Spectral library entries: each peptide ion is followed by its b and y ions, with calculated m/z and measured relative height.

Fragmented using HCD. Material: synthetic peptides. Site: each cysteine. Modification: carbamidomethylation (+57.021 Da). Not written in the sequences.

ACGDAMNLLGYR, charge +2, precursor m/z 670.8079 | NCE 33
#1 [175.1190] 17 (y1)
#2 [232.0750] 34 (b2)
#3 [289.0965] 4 (b3)
#4 [338.1823] 5 (y2)
#5 [395.2037] 41 (y3)
#6 [404.1234] 17 (b4)
#7 [469.2498] 2 (y8++)
#8 [475.1606] 3 (b5)
#9 [508.2878] 28 (y4)
#10 [621.3719] 15 (y5)
#11 [635.2894] 4 (y11++)
#12 [735.4148] 36 (y6)
#13 [866.4553] 40 (y7)
#14 [937.4924] 47 (y8)
#15 [1052.5193] 21 (y9)
#16 [1109.5408] 100 (y10)

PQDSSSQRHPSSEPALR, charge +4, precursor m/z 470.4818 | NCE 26
#1 [175.1190] 19 (y1)
#2 [226.1186] 15 (b2)
#3 [228.6501] 56 (y4++)
#4 [359.2401] 16 (y3)
#5 [403.1865] 47 (b11+++)
#6 [428.7298] 85 (y8++)
#7 [456.2929] 100 (y4)
#8 [475.2114] 78 (b13+++)
#9 [512.2338] 89 (b9++)
#10 [513.5939] 11 (y14+++)
#11 [551.9362] 35 (y15+++)
#12 [560.7601] 24 (b10++)
#13 [585.3355] 12 (y5)
#14 [594.6224] 33 (y16+++)
#15 [604.2762] 22 (b11++)
#16 [672.3675] 31 (y6)
#17 [712.3135] 26 (b13++)

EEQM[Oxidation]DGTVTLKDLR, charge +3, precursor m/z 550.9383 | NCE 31
#1 [175.1190] 9 (y1)
#2 [259.0925] 7 (b2)
#3 [266.1661] 5 (y4++)
#4 [288.2030] 100 (y2)
#5 [322.7081] 3 (y5++)
#6 [373.2320] 14 (y6++)
#7 [403.2299] 12 (y3)
#8 [422.7662] 8 (y7++)
#9 [473.2900] 6 (y8++)
#10 [501.8008] 32 (y9++)
#11 [531.3250] 18 (y4)
#12 [559.3142] 47 (y10++)
#13 [632.8319] 32 (y11++)
#14 [644.4090] 14 (y5)
#15 [696.8612] 9 (y12++)
#16 [745.4567] 29 (y6)
#17 [844.5251] 9 (y7)
#18 [945.5728] 2 (y8)
#19 [1002.5942] 2 (y9)

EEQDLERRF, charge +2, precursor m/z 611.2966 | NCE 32
#1 [166.0863] 3 (y1)
#2 [259.0925] 10 (b2)
#3 [304.1692] 1 (y4++)
#4 [322.1874] 11 (y2)
#5 [360.7112] 100 (y5++)
#6 [387.1510] 4 (b3)
#7 [418.2247] 9 (y6++)
#8 [478.2885] 30 (y3)
#9 [482.2540] 50 (y7++)
#10 [502.1780] 9 (b4)
#11 [528.7571] 65 (b8++)
#12 [546.7753] 42 (y8++)
#13 [607.3311] 3 (y4)
#14 [615.2620] 3 (b5)
#15 [720.4152] 8 (y5)
#16 [744.3046] 6 (b6)
#17 [835.4421] 3 (y6)
#18 [900.4058] 4 (b7)
#19 [963.5007] 2 (y7)

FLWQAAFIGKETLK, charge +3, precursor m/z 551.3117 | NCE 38
#1 [147.1128] 72 (y1)
#2 [260.1969] 33 (y2)
#3 [261.1598] 56 (b2)
#4 [361.2445] 22 (y3)
#5 [394.7475] 8 (y7++)
#6 [468.2816] 10 (y8++)
#7 [490.2871] 26 (y4)
#8 [539.3188] 16 (y10++)
#9 [603.3481] 13 (y11++)
#10 [618.3821] 14 (y5)
#11 [646.3453] 15 (b11++)
#12 [675.4036] 100 (y6)
#13 [788.4876] 52 (y7)
#14 [935.5560] 38 (y8)
#15 [1006.5931] 34 (y9)
#16 [1077.6302] 60 (y10)
#17 [1205.6888] 7 (y11)

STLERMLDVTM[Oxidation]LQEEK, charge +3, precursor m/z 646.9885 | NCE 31
#1 [147.1128] 30 (y1)
#2 [189.0870] 38 (b2)
#3 [276.1554] 22 (y2)
#4 [294.1610] 2 (b5++)
#5 [397.1917] 4 (y6++)
#6 [405.1980] 19 (y3)
#7 [416.2233] 3 (b7++)
#8 [431.2137] 2 (b4)
#9 [447.7155] 26 (y7++)
#10 [473.7368] 10 (b8++)
#11 [523.2710] 3 (b9++)
#12 [533.2566] 22 (y4)
#13 [573.7948] 10 (b10++)
#14 [587.3148] 11 (b5)
#15 [646.3406] 48 (y5)
#16 [718.3552] 18 (b6)
#17 [754.8760] 9 (y12++)
#18 [793.3760] 46 (y6)
#19 [819.3973] 28 (y13++)
#20 [831.4393] 24 (b7)
#21 [875.9393] 78 (y14++)
#22 [894.4237] 58 (y7)
#23 [926.4632] 15 (y15++)
#24 [946.4662] 100 (b8)
#25 [993.4921] 12 (y8)
#26 [1045.5347] 40 (b9)
#27 [1108.5190] 15 (y9)
#28 [1146.5823] 3 (b10)

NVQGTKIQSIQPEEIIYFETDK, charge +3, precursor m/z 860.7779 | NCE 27
#1 [147.1128] 8 (y1)
#2 [214.1186] 23 (b2)
#3 [342.1772] 13 (b3)
#4 [363.1874] 11 (y3)
#5 [599.3329] 14 (b11++)
#6 [639.2985] 10 (y5)
#7 [692.3376] 55 (y11++)
#8 [802.3618] 30 (y6)
#9 [869.4839] 9 (b8)
#10 [915.4458] 32 (y7)
#11 [956.5160] 15 (b9)
#12 [1028.5299] 14 (y8)
#13 [1069.6000] 20 (b10)
#14 [1157.5725] 22 (y9)
#15 [1184.1075] 10 (y20++)
#16 [1197.6586] 35 (b11)
#17 [1383.6678] 100 (y11)
#18 [1511.7264] 8 (y12)

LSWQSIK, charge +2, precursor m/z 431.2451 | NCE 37
#1 [147.1128] 68 (y1)
#2 [201.1234] 34 (b2)
#3 [260.1969] 25 (y2)
#4 [347.2289] 100 (y3)
#5 [475.2875] 47 (y4)
#6 [515.2612] 1 (b4)
#7 [661.3668] 54 (y5)
#8 [748.3988] 87 (y6)

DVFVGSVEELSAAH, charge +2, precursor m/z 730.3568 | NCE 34
#1 [156.0768] 43 (y1)
#2 [215.1026] 100 (b2)
#3 [227.1139] 26 (y2)
#4 [298.1510] 20 (y3)
#5 [362.1711] 71 (b3)
#6 [385.1830] 34 (y4)
#7 [428.2140] 1 (y8++)
#8 [461.2395] 4 (b4)
#9 [498.2671] 15 (y5)
#10 [500.2407] 1 (y10++)
#11 [518.2609] 2 (b5)
#12 [549.7749] 1 (y11++)
#13 [605.2930] 1 (b6)
#14 [623.3091] 1 (y12++)
#15 [627.3097] 11 (y6)
#16 [756.3522] 17 (y7)
#17 [855.4207] 7 (y8)
#18 [942.4527] 8 (y9)
#19 [999.4742] 42 (y10)
#20 [1098.5426] 10 (y11)
#21 [1245.6110] 3 (y12)

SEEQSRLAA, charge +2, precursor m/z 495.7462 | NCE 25
#1 [161.0921] 20 (y2)
#2 [217.0819] 75 (b2)
#3 [274.1761] 3 (y3)
#4 [323.1876] 1 (y6++)
#5 [346.1245] 17 (b3)
#6 [359.1617] 16 (b6++)
#7 [387.7089] 12 (y7++)
#8 [415.7038] 21 (b7++)
#9 [430.2773] 8 (y4)
#10 [451.2223] 30 (b8++)
#11 [452.2302] 2 (y8++)
#12 [474.1831] 4 (b4)
#13 [517.3093] 39 (y5)
#14 [561.2151] 2 (b5)
#15 [645.3679] 46 (y6)
#16 [717.3162] 22 (b6)
#17 [774.4105] 100 (y7)
#18 [830.4003] 28 (b7)
#19 [901.4374] 6 (b8)
#20 [903.4531] 1 (y8)

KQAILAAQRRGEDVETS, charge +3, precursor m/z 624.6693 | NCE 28
#1 [106.0499] 6 (y1)
#2 [207.0975] 8 (y2)
#3 [257.1608] 3 (b2)
#4 [328.1979] 1 (b3)
#5 [624.3024] 100 (y11++)
#6 [659.8209] 4 (y12++)
#7 [716.3630] 8 (y13++)
#8 [719.3997] 12 (b13++)
#9 [772.9050] 9 (y14++)
#10 [808.4235] 63 (y15++)
#11 [833.4552] 7 (b15++)
#12 [872.4528] 88 (y16++)
#13 [883.9790] 2 (b16++)

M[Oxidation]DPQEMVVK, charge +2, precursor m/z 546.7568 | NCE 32
#1 [147.1128] 26 (y1)
#2 [246.1812] 18 (y2)
#3 [263.0696] 56 (b2)
#4 [345.2496] 7 (y3)
#5 [360.1224] 2 (b3)
#6 [415.7257] 74 (y7++)
#7 [473.2391] 1 (y8++)
#8 [476.2901] 12 (y4)
#9 [605.3327] 17 (y5)
#10 [617.2236] 3 (b5)
#11 [733.3913] 14 (y6)
#12 [748.2640] 3 (b6)
#13 [830.4440] 100 (y7)
#14 [847.3325] 3 (b7)
#15 [945.4710] 8 (y8)